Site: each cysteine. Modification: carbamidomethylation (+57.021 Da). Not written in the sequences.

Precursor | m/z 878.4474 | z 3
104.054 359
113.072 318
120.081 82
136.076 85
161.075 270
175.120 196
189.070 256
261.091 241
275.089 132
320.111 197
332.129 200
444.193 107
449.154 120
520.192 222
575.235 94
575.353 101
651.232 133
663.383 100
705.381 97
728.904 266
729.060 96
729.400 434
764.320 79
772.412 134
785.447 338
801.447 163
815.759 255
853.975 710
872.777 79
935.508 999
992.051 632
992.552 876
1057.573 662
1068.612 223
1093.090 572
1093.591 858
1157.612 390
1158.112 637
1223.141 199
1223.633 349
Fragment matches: 175.120: y1, 575.353: y5, 801.447: y7, 1068.612: y10, 663.383: y12^2, 728.904: y13^2, 785.447: y14^2, 853.975: y15^2, 935.508: y16^2, 992.051: y17^2, 1057.573: y18^2, 1093.090: y19^2, 1157.612: y20^2, 1223.141: y21^2, 815.759: y21^3, 189.070: b2, 320.111: b3, 449.154: b4, 520.192: b5, 651.232: b6, 764.320: b7, 161.075: a2, 872.777: parent-NH3^3, 261.091: internal ME, 332.129: internal MEA, 104.054: imm. M, 136.076: imm. Y, 729.400: y13^2 isotope, 992.552: y17^2 isotope, 1093.591: y19^2 isotope, 1158.112: y20^2 isotope, 1223.633: y21^2 isotope
Likeliest peptide: GMMEAMLYHIMTRPGIPESSLLR (confident)
Molecular formula: C114H189N31O32S4
Theoretical neutral mass: 2632.2998 Da
Bond coverage: 14 of 22
Neutral mass: 2632.320 Da
Stretches of unproven order: G1-M2, T12-R13, P14-I16, P17-E18, S19-L22

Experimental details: Source species: Homo sapiens. Sample conditions: extract: whole proteome; method: triplex SILAC (light/medium/heavy), basic reversed-phase fractionation, Q Exactive; silac mix: light DMSO, medium lenalidomide 1 uM, heavy lenalidomide 10 uM; fraction: 14. The enzyme used for digestion was trypsin. The technique used to fragment the peptides was HCD.